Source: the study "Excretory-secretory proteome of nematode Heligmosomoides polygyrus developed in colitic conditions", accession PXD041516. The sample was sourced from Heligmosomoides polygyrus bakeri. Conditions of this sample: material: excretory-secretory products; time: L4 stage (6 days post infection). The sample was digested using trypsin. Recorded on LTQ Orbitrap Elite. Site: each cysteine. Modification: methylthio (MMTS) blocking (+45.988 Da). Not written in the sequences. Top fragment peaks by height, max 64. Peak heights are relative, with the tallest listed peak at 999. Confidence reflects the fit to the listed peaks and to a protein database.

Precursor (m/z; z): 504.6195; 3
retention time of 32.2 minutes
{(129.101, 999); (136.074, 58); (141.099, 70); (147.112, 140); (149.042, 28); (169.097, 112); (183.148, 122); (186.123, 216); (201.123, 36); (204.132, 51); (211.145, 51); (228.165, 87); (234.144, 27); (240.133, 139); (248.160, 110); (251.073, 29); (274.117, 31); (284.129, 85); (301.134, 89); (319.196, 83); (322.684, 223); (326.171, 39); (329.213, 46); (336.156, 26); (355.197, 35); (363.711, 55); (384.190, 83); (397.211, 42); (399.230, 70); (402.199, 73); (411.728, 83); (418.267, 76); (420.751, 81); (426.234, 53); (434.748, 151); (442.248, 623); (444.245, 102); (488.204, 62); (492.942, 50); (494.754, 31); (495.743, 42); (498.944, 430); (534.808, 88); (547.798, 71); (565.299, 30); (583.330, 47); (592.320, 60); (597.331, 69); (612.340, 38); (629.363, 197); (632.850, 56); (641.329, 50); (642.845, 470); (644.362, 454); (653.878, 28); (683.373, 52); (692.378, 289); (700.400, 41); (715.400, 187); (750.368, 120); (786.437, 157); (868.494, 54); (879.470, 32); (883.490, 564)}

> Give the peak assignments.
147.112 y1+
248.160 y2+
319.196 y3+
418.267 y4+
644.362 y6+
322.684 y6++
715.400 y7+
786.437 y8+
883.490 y9+
442.248 y9++
534.808 y11++
592.320 y12++
642.845 y13++
692.378 y14++
444.245 b4+
629.363 b6+
363.711 b7++
399.230 b8++
868.494 b9+
434.748 b9++
547.798 b11++
597.331 b12++
632.850 b13++
683.373 b14++
129.101 y1-H2O+
201.123 y4-NH3++
211.145 b2-NH3+
426.234 b4-H2O+
612.340 b6-NH3+
355.197 b7-NH3++
498.944 parent-NH3+++
169.097 internal-PA
186.123 internal-GK
240.133 internal-PAA
326.171 internal-PEV
397.211 internal-APEV
402.199 internal-TDGK
565.299 internal-PAAPEV

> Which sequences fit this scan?
KVTDGKPAAPEVATK, 99%